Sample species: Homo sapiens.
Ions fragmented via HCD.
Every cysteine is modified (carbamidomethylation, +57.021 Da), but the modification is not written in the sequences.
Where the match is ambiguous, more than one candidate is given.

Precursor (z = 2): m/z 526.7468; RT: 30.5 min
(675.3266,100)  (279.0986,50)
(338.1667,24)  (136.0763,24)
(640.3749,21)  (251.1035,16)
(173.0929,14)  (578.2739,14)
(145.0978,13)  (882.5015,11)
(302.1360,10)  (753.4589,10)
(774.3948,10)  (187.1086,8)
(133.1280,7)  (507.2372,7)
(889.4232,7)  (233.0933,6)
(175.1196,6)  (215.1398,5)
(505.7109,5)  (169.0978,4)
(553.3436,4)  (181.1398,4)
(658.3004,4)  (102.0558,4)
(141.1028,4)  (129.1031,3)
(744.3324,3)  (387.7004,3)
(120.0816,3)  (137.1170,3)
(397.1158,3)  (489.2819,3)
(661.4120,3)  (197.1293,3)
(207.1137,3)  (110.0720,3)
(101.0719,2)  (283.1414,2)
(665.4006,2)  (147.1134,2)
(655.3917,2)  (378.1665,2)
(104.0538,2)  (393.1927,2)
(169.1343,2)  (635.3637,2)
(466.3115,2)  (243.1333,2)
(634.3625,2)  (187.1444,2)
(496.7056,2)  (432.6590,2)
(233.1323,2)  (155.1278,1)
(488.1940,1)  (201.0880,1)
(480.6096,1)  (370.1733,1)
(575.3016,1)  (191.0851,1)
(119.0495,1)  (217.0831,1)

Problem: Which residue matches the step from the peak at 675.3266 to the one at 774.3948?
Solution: Gap of 99.0682 observed, consistent with residue mass 99.0684 for valine (V).

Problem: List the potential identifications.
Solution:
  YDVPANSMR, probability 0.99

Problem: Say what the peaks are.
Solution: 104.0538 imm(M), 136.0763 imm(Y), 141.1028 internal PA-28, 169.0978 internal PA, 169.1343 internal VP-28, 175.1196 y1, 197.1293 internal VP, 251.1035 a2, 279.0986 b2, 283.1414 internal PAN, 338.1667 y6^2, 370.1733 internal PANS, 378.1665 b3, 387.7004 y7^2, 393.1927 y3, 507.2372 y4, 578.2739 y5, 658.3004 y6-17, 675.3266 y6, 774.3948 y7, 889.4232 y8

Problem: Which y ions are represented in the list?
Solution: y1, y3, y4, y5, y6, y7 and y8.

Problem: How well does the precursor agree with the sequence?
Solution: The computed m/z is 526.7451; the error is therefore +3.2 ppm.

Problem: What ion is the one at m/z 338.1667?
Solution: m/z 338.1667 is identified as y6^2, representing the last 6 residues (PANSMR), charge 2+.